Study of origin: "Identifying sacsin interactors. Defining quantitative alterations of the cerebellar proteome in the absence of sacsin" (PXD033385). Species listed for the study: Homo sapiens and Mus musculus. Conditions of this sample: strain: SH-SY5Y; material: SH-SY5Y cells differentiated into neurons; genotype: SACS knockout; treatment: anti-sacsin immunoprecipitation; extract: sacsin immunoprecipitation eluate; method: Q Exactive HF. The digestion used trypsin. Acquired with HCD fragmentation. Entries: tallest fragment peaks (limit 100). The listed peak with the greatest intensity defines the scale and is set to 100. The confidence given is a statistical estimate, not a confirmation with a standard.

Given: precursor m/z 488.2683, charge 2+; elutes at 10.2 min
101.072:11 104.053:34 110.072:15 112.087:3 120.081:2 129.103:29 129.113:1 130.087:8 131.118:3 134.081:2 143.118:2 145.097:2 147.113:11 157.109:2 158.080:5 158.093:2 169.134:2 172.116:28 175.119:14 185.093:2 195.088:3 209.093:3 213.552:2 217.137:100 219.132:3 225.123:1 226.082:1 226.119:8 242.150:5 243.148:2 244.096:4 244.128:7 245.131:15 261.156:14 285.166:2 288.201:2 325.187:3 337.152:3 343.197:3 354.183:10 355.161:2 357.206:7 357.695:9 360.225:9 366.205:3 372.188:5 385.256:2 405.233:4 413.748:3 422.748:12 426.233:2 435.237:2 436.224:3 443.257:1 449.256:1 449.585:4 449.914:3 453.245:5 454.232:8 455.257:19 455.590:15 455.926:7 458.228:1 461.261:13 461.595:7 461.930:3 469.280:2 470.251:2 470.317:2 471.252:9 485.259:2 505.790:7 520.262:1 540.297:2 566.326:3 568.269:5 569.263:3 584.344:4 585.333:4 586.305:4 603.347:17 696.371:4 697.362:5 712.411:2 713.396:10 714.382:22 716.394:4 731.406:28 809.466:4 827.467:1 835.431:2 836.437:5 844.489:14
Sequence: MLQDKVNK
Estimated confidence: very strong
Also possible: n/a
Mods: none
Matched intensity: 54%
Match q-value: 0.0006
Measured neutral mass: 974.522 Da
Residues the ladder does not order: D4-K5
Explained peaks:
  101.072 imm(Q)
  104.053 imm(M)
  129.103 y1-H2O
  130.087 y1-NH3
  147.113 y1
  217.137 a2
  242.150 internal LQ
  244.128 y2-NH3
  245.131 b2
  261.156 y2
  343.197 y3-NH3
  357.695 y6-NH3++
  360.225 y3
  366.205 y6++
  372.188 internal QDK
  413.748 y7-H2O++
  422.748 y7++
  585.333 y5-H2O
  603.347 y5
  713.396 y6-H2O
  714.382 y6-NH3
  731.406 y6
  827.467 y7-NH3
  844.489 y7